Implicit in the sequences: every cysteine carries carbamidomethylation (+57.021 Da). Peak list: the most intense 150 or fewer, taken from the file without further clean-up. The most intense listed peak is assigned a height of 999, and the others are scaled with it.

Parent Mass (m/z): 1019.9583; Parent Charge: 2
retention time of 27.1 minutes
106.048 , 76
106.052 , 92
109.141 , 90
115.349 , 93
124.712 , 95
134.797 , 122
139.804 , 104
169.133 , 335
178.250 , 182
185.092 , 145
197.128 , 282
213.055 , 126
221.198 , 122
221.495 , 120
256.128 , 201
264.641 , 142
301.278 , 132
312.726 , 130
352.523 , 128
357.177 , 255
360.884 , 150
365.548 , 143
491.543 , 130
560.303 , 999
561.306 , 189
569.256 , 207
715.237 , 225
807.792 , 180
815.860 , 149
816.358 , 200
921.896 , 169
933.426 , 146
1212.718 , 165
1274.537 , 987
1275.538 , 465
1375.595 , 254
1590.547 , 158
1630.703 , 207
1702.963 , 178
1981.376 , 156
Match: PVPDPSATPEDEEDPQSTK
Est. probability: 90%
Formula: C85H131N21O37
Calculated monoisotopic mass: 2037.9015 Da
Cleavages seen: 5 of 18
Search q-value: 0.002
Termini: one end was not made by the enzyme
Order not fixed by the main ion series: P1-V2, P3-D4, P5-A7, P9-D14, P15-K19
Matched peaks:
a2: 169.133
PS internal: 185.092
b2: 197.128
PSA internal: 256.128
PSAT internal: 357.177
y5: 560.303
y5 M+1: 561.306
PDPSAT internal: 569.256
PEDEED internal: 715.237
y15++: 815.860
y15++ M+1: 816.358
y17++: 921.896
y11: 1274.537
y11 M+1: 1275.538
y12: 1375.595
y15: 1630.703

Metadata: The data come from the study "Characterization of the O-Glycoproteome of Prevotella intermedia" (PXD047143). The sample material stems from Prevotella intermedia ATCC 25611 = DSM 20706. enzyme=trypsin. Spectrometer: Orbitrap Fusion Lumos.